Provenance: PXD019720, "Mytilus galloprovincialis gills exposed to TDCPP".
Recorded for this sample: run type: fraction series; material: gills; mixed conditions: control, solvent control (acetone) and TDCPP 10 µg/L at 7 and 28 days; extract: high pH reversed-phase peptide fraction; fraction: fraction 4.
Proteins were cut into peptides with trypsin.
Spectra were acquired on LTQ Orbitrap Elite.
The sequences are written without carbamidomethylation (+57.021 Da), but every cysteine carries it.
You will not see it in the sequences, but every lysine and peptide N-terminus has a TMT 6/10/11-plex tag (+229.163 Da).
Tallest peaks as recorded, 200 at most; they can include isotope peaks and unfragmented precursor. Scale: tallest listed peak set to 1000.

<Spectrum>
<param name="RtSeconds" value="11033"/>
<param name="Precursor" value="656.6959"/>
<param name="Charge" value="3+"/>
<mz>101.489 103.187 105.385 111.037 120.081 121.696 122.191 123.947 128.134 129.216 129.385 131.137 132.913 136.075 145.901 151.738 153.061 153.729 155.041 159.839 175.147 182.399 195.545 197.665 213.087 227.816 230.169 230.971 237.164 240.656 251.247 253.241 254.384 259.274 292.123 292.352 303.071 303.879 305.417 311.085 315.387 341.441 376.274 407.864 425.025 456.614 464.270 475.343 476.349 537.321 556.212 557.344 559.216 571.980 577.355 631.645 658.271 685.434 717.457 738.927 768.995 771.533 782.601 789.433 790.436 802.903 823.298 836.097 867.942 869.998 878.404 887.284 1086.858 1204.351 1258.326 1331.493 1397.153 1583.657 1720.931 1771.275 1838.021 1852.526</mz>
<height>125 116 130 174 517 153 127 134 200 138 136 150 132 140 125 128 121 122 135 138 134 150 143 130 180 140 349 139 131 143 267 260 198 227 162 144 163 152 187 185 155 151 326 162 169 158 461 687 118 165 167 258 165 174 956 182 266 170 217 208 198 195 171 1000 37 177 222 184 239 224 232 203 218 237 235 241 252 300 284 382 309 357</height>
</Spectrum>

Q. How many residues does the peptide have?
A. 13 residues in total.

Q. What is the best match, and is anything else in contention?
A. AYLPDFDAEELVK - 99%

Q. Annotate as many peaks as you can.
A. 120.08 [imm. F], 128.13 [reporter], 131.14 [reporter], 136.08 [imm. Y], 230.17 [tag ion], 376.27 [y1], 464.27 [b2], 475.34 [y2], 476.35 [y2 13C], 577.36 [b3], 789.43 [b5], 790.44 [b5 13C]